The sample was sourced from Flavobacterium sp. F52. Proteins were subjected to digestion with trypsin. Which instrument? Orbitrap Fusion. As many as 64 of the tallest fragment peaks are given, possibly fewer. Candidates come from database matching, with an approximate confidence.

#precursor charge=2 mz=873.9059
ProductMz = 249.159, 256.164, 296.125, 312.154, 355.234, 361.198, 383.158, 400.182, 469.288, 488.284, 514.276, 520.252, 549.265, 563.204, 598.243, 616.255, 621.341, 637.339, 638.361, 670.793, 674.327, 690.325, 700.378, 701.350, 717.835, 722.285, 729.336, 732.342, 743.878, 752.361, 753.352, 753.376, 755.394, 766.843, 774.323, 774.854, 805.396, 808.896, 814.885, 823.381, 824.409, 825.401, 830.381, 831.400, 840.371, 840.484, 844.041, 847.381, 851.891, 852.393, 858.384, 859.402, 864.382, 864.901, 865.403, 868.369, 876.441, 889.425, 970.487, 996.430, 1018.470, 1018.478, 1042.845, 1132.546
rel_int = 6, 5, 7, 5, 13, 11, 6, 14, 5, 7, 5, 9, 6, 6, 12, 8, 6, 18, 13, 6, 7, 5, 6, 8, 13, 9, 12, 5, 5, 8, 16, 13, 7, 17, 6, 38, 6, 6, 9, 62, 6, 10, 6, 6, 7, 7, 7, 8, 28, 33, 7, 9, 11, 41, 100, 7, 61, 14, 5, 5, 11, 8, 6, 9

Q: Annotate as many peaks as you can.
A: 296.13: b3-NH3, 361.20: y2, 383.16: b4-NH3, 400.18: b4, 598.24: b6-H2O, 616.26: b6, 637.34: y4, 674.33: y10++, 717.84: y11++, 729.34: b7, 752.36: y5, 774.85: y12++, 823.38: y13++, 830.38: a8, 840.37: b8-H2O, 858.38: b8, 864.90: precursor-H2O++, 865.40: precursor-NH3++, 889.43: y6, 1018.48: y7

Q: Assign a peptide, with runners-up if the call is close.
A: TPNSSELEHDYLWR
Confidence: firm
Alternatives: none found

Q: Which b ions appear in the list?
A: b4, b6, b7 and b8.

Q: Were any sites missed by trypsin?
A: None.

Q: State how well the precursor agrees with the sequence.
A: From the calculated m/z, 873.9077, an error of -2.1 ppm follows.

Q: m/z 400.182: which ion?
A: m/z 400.182 represents b4, namely the first 4 residues (TPNS), charge 1+.